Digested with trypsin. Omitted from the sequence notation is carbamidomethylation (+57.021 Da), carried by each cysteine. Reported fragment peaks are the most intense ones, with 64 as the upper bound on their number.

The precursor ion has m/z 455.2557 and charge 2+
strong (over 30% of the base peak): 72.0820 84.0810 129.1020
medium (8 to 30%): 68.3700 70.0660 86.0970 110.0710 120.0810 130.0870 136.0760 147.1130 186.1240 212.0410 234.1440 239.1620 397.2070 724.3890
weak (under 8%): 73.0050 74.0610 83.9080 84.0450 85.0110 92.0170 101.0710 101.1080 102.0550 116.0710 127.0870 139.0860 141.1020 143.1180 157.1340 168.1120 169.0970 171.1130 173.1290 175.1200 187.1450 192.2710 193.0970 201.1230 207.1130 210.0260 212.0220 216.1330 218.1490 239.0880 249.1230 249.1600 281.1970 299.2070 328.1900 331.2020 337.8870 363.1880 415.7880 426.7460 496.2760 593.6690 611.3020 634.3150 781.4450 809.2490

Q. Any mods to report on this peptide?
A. No reportable modification.

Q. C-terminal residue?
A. That is lysine (K).

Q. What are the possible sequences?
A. GKLDVYSK
Confidence: confident

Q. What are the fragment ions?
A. 147.1130 [y1], 234.1440 [y2], 397.2070 [y3], 496.2760 [y4], 611.3020 [y5], 724.3890 [y6], 426.7460 [y7^2], 186.1240 [b2], 299.2070 [b3], 129.1020 [y1-18], 130.0870 [y1-17], 216.1330 [y2-18], 168.1120 [b2-18], 169.0970 [b2-17], 281.1970 [b3-18], 72.0820 [immonium V], 84.0810 [immonium K-17], 86.0970 [immonium L/I], 101.1080 [immonium K], 136.0760 [immonium Y]

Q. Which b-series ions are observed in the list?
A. b2 and b3.